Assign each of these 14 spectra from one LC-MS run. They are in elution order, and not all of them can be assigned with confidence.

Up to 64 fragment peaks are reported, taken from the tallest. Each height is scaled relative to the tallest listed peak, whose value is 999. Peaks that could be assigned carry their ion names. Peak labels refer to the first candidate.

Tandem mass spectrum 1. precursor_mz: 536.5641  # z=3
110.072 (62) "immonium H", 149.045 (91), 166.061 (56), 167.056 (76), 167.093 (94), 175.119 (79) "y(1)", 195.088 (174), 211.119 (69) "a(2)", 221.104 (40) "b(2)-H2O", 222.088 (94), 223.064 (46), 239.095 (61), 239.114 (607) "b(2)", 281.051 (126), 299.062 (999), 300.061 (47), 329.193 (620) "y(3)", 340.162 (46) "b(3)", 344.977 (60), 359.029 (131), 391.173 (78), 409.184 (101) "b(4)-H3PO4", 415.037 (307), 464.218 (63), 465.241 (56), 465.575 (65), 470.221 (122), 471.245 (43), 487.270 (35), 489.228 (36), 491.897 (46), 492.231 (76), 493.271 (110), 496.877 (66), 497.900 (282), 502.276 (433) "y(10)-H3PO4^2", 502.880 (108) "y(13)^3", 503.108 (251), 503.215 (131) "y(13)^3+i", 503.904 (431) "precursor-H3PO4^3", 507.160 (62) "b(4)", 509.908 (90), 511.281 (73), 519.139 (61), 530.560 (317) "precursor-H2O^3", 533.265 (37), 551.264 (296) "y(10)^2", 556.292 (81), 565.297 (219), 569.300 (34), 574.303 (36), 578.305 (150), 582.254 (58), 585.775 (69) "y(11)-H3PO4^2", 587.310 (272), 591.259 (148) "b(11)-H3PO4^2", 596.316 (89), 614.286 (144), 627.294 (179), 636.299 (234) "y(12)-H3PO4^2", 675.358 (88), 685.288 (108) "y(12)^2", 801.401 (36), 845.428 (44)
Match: THTS(ph)PPRAPSS(ph)PGR [70%]; THTS(ph)PPRAPS(ph)SPGR [20%]

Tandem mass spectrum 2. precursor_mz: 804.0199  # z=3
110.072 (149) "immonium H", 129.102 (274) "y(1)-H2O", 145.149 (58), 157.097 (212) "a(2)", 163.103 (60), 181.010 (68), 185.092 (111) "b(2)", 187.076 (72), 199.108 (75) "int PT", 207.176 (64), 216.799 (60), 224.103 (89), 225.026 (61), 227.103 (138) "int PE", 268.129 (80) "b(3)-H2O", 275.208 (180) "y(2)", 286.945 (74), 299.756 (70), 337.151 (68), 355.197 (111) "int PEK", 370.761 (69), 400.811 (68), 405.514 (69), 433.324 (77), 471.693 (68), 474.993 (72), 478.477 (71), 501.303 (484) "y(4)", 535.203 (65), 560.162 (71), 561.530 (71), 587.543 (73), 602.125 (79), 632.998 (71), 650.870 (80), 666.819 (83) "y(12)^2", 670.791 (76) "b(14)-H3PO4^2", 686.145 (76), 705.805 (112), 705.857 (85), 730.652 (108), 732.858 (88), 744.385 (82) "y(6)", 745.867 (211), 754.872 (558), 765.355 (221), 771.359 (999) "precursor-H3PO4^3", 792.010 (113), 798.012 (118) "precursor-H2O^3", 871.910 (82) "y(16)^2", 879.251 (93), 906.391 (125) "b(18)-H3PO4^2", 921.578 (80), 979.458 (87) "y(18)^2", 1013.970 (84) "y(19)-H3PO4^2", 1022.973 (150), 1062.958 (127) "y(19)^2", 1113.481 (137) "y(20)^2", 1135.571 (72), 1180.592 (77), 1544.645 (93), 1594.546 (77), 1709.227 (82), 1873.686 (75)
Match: SPTS(ph)TNSSVHTGSDVEQDPEKK [65%]; SPT(ph)STNSSVHTGSDVEQDPEKK [10%]; SPTST(ph)NSSVHTGSDVEQDPEKK [5%]; another sequence or form [20%]

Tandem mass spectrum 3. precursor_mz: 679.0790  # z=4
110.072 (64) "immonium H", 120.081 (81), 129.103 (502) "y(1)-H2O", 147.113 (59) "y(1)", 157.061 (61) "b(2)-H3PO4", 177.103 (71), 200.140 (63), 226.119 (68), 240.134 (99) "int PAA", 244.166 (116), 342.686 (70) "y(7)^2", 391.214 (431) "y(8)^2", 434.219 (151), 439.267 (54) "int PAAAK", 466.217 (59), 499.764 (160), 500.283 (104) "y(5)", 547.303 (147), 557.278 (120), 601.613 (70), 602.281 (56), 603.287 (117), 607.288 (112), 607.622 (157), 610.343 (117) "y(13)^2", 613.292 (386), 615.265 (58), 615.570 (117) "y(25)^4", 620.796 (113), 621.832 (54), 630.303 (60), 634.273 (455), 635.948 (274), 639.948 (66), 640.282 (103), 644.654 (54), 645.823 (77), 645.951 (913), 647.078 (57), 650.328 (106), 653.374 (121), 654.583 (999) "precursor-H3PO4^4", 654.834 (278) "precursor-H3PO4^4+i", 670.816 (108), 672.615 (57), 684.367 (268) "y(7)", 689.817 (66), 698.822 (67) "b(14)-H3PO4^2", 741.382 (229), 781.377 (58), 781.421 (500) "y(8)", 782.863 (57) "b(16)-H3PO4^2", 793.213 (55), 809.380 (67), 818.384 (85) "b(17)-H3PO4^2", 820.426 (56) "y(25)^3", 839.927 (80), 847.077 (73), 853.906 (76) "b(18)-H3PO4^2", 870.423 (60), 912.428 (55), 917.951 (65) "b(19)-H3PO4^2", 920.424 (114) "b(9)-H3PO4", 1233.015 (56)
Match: SS(ph)PSNRPPDGPGHQPAAAKPPSPAQGK [65%]; S(ph)SPSNRPPDGPGHQPAAAKPPSPAQGK [25%]; another sequence or form [10%]

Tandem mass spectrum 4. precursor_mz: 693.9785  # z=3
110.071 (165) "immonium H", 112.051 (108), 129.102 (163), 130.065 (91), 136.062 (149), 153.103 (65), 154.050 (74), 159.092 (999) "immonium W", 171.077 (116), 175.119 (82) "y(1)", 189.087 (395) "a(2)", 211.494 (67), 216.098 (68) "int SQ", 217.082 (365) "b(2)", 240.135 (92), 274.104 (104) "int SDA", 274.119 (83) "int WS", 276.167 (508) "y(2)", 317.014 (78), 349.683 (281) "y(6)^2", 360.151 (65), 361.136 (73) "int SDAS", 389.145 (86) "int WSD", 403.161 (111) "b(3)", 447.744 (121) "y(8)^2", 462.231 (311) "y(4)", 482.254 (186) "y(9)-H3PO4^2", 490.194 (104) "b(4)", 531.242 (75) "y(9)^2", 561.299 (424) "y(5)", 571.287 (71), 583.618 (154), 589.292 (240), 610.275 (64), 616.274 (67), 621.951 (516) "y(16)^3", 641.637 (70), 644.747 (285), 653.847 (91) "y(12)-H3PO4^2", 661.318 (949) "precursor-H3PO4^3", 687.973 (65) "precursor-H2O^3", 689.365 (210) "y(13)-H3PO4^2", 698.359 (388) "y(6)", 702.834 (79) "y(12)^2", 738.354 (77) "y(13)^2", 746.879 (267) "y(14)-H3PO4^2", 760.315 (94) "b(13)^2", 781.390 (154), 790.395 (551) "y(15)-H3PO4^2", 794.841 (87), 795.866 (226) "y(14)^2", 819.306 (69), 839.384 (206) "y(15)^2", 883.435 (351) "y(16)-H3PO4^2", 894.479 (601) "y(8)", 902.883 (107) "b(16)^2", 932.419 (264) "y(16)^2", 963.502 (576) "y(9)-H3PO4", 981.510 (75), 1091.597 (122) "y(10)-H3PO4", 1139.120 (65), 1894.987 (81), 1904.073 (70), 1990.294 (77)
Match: SEWSDASQKS(ph)PVHVGETR [99%]
Molecular formula: C84H131N26O34P | Precursor error: +3.8 ppm | Bonds covered: 12 of 17

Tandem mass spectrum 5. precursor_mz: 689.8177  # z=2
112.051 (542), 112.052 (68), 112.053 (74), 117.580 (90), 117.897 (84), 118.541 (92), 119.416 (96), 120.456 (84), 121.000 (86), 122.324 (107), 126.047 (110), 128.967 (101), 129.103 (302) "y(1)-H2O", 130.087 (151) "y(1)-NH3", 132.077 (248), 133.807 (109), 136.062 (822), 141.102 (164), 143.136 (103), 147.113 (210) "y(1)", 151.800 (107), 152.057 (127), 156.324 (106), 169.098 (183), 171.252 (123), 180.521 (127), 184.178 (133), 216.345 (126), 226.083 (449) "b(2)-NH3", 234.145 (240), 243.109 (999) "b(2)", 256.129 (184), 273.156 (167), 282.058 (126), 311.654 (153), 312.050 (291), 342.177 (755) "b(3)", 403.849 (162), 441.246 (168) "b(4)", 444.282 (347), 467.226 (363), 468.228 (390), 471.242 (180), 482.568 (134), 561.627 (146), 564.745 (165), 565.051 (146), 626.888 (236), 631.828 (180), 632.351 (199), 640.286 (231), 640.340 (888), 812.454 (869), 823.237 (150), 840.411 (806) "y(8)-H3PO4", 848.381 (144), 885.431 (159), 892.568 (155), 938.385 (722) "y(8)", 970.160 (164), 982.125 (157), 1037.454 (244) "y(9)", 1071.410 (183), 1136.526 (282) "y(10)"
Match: NQVVPESDS(ph)PVK [75%]; NQVVPES(ph)DSPVK [10%]

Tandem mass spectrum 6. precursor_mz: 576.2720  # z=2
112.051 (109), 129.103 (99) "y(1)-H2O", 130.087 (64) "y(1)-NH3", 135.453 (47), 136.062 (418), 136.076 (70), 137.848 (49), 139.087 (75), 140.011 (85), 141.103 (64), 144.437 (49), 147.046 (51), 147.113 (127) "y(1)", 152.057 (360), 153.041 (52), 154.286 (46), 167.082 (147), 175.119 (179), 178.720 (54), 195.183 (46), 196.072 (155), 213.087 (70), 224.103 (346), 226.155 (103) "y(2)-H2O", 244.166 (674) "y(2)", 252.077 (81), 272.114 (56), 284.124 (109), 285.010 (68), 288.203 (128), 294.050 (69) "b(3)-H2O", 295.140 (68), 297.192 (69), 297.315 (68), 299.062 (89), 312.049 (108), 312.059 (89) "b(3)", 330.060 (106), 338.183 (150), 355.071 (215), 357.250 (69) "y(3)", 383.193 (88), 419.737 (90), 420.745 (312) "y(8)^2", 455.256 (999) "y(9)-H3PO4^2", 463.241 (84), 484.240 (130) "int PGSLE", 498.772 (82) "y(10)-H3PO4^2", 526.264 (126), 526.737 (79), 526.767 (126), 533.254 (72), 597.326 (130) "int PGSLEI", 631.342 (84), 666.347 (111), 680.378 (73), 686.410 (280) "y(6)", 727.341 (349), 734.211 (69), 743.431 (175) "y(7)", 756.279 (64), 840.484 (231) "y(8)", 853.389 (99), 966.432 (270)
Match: GSS(ph)PGSLEIPK [98%]
Molecular formula: C46H79N12O20P | Precursor error: +2.0 ppm | Bonds covered: 6 of 10

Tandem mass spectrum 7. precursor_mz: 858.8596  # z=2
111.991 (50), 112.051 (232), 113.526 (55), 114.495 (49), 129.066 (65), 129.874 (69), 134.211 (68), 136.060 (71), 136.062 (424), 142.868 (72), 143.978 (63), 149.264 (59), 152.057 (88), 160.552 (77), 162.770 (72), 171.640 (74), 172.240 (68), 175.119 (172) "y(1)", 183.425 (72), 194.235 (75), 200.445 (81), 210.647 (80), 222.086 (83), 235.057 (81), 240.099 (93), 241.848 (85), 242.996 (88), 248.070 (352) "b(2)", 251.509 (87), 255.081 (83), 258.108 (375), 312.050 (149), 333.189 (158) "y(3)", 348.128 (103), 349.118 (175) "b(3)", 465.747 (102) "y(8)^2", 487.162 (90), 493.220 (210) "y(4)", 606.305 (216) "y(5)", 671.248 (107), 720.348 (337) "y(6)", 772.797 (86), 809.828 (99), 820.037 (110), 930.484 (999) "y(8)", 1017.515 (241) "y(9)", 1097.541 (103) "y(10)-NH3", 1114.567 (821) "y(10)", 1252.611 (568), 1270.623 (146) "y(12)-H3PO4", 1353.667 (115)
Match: SC(cam)TSS(ph)PSPLNLC(cam)SAR [70%]; SC(cam)TS(ph)SPSPLNLC(cam)SAR [25%]

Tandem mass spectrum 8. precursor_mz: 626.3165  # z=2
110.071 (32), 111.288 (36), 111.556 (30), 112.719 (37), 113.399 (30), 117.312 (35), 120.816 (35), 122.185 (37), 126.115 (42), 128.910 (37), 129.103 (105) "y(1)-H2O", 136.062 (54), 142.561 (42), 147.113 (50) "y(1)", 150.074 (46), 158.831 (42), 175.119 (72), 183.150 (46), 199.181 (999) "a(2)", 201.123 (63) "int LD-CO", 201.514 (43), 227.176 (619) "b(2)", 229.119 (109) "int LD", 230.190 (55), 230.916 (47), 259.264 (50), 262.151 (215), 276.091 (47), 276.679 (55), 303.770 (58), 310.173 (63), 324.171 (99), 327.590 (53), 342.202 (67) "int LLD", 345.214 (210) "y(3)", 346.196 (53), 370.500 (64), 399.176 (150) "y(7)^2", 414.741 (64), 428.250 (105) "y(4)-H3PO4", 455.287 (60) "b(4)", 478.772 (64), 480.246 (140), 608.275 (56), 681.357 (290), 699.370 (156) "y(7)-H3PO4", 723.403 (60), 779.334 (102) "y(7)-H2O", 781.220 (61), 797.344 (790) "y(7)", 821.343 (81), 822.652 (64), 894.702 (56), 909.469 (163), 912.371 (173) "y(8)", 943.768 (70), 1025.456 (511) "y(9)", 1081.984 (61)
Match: LLLDPSST(ph)PTK [85%]; LLLDPSS(ph)TPTK [5%]
Molecular formula: C52H91N12O21P | Precursor error: +2.0 ppm | Bonds covered: 5 of 10

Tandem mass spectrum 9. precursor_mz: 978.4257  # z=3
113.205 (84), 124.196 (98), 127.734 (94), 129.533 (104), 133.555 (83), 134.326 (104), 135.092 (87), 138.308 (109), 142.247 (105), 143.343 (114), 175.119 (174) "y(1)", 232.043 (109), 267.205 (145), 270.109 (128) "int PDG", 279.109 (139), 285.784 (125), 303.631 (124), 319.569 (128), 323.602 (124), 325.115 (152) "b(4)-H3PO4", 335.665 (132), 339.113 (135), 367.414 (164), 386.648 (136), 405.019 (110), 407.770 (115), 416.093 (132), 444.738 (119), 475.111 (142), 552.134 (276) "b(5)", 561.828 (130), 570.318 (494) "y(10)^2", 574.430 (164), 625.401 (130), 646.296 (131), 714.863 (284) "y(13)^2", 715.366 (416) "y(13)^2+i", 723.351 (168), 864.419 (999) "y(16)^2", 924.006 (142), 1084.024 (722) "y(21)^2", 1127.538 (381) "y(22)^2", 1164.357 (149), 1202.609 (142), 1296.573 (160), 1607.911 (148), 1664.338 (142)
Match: (pyro)-QSS(ph)GEQSPDGGLPSDSSDGQGERPLNLR [45%]; (pyro)-QS(ph)SGEQSPDGGLPSDSSDGQGERPLNLR [45%]

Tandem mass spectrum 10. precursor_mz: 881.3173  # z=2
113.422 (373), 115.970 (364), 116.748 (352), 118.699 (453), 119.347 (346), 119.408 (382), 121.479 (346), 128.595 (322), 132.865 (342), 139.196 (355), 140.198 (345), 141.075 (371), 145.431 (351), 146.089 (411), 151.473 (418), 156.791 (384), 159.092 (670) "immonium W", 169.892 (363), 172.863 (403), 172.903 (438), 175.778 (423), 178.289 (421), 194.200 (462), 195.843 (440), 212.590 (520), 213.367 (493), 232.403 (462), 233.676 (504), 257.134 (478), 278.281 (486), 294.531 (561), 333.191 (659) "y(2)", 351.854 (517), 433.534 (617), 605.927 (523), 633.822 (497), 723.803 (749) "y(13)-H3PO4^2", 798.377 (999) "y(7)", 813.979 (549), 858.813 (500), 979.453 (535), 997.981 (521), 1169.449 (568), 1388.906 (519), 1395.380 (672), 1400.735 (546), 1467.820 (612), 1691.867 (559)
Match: GC(cam)S(ph)PSS(ph)LDGSSSFWK [35%]; GC(cam)S(ph)PS(ph)SLDGSSSFWK [15%]; GC(cam)SPS(ph)S(ph)LDGSSSFWK [10%]; another sequence or form [40%]

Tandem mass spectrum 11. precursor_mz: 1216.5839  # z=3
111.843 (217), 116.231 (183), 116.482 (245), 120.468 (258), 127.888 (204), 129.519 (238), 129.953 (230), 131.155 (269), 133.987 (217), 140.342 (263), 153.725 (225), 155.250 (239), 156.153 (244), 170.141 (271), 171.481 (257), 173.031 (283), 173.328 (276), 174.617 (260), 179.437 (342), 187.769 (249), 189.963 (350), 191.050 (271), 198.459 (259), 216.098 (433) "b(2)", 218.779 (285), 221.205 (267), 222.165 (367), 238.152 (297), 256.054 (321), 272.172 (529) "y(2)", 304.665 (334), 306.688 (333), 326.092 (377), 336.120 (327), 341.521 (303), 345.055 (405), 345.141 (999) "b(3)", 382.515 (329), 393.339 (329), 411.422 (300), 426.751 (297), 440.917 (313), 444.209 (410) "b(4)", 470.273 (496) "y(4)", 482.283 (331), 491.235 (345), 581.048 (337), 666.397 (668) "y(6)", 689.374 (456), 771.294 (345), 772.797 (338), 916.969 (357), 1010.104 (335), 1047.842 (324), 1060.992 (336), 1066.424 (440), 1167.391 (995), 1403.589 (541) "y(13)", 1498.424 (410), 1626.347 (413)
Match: SQEVTAGGILGPGNHLLDSPSLTPGEDGDS(ph)PVPTPR [55%]; another sequence or form [45%]

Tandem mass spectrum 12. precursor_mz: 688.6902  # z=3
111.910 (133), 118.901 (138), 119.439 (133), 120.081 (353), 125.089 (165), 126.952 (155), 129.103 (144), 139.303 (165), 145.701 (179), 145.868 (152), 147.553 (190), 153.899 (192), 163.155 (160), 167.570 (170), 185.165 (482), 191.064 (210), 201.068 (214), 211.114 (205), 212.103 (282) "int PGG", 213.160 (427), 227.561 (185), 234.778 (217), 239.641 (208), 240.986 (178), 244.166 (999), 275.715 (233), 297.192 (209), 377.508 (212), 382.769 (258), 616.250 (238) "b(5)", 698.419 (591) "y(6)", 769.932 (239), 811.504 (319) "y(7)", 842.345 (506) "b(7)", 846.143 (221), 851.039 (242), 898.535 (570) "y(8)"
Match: HS(ph)PTLPEPGGLSLELPLAR [85%]; HSPT(ph)LPEPGGLSLELPLAR [5%]
Molecular formula: C89H147N24O30P | Precursor error: +1.7 ppm | Bonds covered: 5 of 18

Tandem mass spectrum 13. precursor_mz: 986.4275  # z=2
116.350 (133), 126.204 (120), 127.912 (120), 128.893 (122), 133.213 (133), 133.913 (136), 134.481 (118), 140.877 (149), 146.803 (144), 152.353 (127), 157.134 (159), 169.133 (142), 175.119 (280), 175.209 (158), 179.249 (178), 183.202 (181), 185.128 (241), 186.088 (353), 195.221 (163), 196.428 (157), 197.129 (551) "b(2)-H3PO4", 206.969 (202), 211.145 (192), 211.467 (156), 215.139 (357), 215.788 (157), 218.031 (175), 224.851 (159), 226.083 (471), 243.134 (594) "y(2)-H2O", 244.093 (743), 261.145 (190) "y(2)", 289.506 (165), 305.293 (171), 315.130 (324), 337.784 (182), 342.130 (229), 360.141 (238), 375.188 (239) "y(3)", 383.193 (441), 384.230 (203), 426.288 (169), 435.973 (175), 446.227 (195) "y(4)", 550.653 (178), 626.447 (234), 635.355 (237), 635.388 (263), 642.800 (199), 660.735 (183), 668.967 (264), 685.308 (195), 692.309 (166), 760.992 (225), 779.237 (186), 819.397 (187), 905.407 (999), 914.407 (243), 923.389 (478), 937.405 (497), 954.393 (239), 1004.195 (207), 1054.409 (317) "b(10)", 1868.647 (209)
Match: IT(ph)VNGDSSAETEELANEI [40%]; ITVNGDSS(ph)AETEELANEI [25%]; ITVNGDS(ph)SAETEELANEI [20%]; another sequence or form [15%]

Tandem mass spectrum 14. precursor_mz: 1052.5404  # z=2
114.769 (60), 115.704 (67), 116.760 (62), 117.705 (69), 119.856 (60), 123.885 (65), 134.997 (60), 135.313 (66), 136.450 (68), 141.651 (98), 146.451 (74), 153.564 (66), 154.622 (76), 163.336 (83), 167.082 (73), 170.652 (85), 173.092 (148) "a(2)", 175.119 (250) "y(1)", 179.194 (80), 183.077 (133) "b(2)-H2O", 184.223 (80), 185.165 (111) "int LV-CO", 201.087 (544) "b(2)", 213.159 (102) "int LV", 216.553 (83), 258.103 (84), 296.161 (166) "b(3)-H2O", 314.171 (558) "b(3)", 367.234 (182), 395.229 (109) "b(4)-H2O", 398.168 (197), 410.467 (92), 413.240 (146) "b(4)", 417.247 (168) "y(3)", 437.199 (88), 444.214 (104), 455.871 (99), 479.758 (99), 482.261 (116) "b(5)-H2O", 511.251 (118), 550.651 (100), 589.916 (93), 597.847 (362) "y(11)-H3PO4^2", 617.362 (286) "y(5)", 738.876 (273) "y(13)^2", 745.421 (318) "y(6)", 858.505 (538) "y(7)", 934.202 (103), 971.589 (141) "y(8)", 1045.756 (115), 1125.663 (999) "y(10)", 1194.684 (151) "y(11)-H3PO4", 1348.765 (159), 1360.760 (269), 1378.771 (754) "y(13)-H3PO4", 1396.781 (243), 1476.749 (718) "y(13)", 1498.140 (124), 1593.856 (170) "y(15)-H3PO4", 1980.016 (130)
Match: EALVSQPSS(ph)PGLLQSLLER [98%]
Molecular formula: C88H151N24O33P | Precursor error: +2.3 ppm | Bonds covered: 11 of 18

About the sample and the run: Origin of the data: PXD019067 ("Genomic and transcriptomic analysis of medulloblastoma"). Taxonomy: Mus musculus. Sample details: material: cerebellar neural progenitor cells (primary culture); extract: phosphopeptides. The protein sample was treated with trypsin for digestion. Note that the instrument was LTQ Orbitrap Elite.